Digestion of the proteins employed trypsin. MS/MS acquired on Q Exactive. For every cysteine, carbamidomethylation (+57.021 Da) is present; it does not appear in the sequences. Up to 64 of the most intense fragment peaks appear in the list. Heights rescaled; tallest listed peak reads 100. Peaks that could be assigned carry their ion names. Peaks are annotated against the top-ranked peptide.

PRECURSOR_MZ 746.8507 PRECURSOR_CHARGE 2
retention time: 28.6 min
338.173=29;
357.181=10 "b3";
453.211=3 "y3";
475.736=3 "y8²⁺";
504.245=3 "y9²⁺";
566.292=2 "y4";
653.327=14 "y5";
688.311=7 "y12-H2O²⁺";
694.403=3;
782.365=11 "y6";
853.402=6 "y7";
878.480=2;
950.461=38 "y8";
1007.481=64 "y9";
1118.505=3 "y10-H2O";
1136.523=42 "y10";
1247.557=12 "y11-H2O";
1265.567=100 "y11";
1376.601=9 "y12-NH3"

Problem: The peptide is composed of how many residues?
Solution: 13 residues.

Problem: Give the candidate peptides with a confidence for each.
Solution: VQEEGPAESLDYR - high